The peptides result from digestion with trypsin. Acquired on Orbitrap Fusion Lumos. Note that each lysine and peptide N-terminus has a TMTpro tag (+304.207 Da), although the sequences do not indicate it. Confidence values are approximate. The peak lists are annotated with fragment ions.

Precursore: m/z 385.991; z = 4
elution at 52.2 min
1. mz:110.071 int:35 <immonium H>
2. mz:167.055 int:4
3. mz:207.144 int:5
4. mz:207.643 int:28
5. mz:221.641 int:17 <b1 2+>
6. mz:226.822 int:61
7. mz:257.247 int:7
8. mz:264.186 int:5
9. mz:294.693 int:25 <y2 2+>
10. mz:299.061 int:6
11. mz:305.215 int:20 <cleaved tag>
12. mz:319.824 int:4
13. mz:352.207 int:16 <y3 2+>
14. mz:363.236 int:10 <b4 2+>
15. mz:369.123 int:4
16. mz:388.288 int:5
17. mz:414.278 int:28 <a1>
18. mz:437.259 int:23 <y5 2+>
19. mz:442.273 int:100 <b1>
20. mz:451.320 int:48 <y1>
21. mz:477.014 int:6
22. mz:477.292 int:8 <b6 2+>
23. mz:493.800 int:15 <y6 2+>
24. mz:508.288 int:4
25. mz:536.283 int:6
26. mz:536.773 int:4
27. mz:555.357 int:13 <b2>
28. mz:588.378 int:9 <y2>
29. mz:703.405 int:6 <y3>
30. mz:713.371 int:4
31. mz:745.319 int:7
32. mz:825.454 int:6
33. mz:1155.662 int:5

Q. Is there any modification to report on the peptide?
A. No modifications to list.

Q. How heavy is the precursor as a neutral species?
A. (m/z − 1.00728) × 4 = 1539.935 Da.

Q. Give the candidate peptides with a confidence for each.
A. HILGLDHK (prob. 99%)

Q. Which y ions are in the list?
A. y1, y2, y3, y5 and y6.

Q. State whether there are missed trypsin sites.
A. No missed cleavages.